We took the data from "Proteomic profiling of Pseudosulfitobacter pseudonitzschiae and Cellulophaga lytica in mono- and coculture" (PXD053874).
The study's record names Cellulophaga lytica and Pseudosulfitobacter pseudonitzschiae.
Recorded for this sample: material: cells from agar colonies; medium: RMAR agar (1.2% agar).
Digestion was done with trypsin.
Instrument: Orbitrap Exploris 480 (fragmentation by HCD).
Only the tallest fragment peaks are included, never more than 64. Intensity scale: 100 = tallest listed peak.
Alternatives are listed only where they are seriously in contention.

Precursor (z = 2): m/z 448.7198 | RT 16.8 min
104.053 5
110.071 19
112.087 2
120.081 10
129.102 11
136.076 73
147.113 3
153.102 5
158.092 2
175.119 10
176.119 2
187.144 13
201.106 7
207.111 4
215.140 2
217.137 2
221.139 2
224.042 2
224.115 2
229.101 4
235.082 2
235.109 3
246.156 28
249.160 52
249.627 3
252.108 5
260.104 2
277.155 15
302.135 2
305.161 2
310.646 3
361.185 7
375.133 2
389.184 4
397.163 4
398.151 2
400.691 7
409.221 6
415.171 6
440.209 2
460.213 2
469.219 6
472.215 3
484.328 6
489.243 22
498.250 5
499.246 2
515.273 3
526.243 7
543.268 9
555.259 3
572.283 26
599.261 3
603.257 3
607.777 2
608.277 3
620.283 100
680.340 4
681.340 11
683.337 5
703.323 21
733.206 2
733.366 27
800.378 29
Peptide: YLMQDAR [very strong]
Modifications: none
Elemental formula: C38H61N11O12S
Share of listed intensity explained: 56%
Backbone bonds with an ion: 6 of 6
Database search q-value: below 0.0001
Protein match: Transcriptional regulator, AsnC family (Celly_0912, F0RDJ6)
Protein positions: 20-26
Organism: Cellulophaga lytica
Residues whose order the peaks leave open: none
Peaks accounted for:
- 104.053: imm M
- 112.087: imm R-NH3
- 136.076: imm Y
- 158.092: y1-NH3
- 175.119: y1
- 246.156: y2
- 249.160: a2
- 277.155: b2
- 302.135: y5-NH3++
- 310.646: y5++
- 361.185: y3
- 375.133: internal MQD
- 440.209: parent-NH3++
- 472.215: y4-NH3
- 489.243: y4
- 603.257: y5-NH3
- 620.283: y5
- 733.366: y6
Probably co-isolated: KYNHPMYSFR [z=3] - y3 409.221, b4 543.268, y4 572.283, y5 703.323, y6 800.378